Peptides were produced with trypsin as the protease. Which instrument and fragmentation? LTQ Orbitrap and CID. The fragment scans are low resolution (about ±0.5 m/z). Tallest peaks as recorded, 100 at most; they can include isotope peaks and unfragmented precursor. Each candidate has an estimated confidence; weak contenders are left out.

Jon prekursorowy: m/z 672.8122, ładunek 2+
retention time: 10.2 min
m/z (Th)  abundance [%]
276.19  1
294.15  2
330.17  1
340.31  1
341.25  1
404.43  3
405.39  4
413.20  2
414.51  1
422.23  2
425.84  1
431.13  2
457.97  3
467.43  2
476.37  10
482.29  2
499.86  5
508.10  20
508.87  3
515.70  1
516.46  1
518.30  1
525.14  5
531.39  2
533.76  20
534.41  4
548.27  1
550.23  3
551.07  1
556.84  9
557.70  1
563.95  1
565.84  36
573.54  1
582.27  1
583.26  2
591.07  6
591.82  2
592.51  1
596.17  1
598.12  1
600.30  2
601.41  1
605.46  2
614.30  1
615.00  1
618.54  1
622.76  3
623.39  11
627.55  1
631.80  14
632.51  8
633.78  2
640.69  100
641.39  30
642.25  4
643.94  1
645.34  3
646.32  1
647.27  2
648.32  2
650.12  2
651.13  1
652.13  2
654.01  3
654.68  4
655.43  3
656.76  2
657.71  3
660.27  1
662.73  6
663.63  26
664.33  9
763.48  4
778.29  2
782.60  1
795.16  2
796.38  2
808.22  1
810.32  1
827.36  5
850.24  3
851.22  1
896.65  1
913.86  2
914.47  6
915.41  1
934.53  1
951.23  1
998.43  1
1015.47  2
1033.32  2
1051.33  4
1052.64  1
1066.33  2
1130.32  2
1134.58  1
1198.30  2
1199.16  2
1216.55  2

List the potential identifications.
{"VDDTSYNKQM[Oxidation]K": 0.99}

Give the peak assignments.
294.15: y2, 431.13: b4, 508.10: y8^2, 550.23: y4, 551.07: y4 M+1, 556.84: y9-H2O^2, 565.84: y9^2, 623.39: y10^2, 663.63: p-H2O^2, 664.33: y5, 827.36: y6, 914.47: y7, 915.41: y7 M+1, 1051.33: b9, 1198.30: b10, 1199.16: b10 M+1

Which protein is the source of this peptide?
Lipoprotein, FMN-binding protein (lp_1070, F9UMN8), residues 105 to 115.

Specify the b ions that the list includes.
b4, b9 and b10.

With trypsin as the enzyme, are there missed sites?
After K8; 1 in total.

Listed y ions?
y2, y4, y5, y6, y7, y8, y9 and y10.